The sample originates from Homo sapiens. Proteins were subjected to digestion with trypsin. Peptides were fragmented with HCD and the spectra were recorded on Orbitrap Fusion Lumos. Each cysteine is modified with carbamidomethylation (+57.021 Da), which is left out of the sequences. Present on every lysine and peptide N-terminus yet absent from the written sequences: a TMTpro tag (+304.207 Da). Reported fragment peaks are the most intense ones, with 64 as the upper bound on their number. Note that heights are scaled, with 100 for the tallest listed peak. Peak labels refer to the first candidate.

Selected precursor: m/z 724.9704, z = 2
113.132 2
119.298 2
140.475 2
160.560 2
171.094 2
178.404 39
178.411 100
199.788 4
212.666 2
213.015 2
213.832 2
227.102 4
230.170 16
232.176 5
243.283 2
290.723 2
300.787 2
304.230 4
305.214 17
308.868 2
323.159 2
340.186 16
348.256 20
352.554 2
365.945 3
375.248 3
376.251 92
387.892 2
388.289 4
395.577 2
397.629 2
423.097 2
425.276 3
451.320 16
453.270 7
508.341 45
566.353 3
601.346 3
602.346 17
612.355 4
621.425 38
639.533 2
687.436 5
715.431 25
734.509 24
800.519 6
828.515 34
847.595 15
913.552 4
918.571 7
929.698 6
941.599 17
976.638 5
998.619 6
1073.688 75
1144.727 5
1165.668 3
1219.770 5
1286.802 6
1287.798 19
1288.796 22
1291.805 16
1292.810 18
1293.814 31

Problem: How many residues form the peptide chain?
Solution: It has 8 residues.

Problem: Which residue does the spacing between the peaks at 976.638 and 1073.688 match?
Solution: The peaks are 97.050 apart, matching proline (P) with residue mass 97.053.

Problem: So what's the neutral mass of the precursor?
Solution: 1447.926 Da = 2 × (m/z − 1.00728).

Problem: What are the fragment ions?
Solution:
- y1 +K, 451.320
- y2 +G, 508.341
- y3 +I, 621.425
- y4 +I, 734.509
- y5 +I, 847.595
- y6 +E, 976.638
- y7 +P, 1073.688
- b1 +A, 376.251
- b3 +PE, 602.346
- b4 +I, 715.431
- b5 +I, 828.515
- b6 +I, 941.599
- b7 +G, 998.619
- a1, 348.256
- a4, 687.436
- a5, 800.519
- internal PE, 227.102
- internal PEI, 340.186
- internal PEII, 453.270
- internal PEIII, 566.353
- tag ion, 305.214

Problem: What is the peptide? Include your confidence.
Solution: APEIIIGK [high, 99%]